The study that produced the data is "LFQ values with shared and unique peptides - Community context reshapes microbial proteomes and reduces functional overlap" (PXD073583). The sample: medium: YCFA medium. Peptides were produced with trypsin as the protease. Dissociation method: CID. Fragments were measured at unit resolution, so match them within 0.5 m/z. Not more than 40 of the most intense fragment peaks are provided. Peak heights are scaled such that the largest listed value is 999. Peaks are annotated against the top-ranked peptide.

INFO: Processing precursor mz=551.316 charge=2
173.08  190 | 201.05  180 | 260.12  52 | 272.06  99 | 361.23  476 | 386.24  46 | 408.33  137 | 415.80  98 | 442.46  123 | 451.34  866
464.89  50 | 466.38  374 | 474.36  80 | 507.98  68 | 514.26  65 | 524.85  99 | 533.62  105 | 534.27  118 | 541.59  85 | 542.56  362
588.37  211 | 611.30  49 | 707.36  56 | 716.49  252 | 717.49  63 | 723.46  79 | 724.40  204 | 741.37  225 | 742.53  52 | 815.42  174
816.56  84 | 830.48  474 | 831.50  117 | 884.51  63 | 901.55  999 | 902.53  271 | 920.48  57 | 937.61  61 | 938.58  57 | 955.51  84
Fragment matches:
ion	m/z
y(2) +IK	260.12
y(3) +T	361.23
y(4) +I	474.36
y(5) +N	588.37
y(6) +Q	716.49
y(7) +N	830.48
y(7)++	415.80
y(8) +A	901.55
y(8)++	451.34
y(9)++ +L	507.98
b(2) +SL	201.05
b(3) +A	272.06
b(4) +N	386.24
b(5) +Q	514.26
b(7) +NI	741.37
b(9) +TI	955.51
y(8)-NH3	884.51
y(8)-H2O++	442.46
b(6)-NH3	611.30
b(7)-H2O	723.46
b(7)-NH3	724.40
b(9)-H2O	937.61
a(2)	173.08
prec-H2O++	542.56
y(6) isotope	717.49
b(7) isotope	742.53
y(7) isotope	831.50
y(8) isotope	902.53
Best candidate: SLANQNITIK (0.99)
Mods: none | Theoretical neutral mass: 1100.6190 Da | Backbone bonds with an ion: 9 of 9 | Stretches of unproven order: none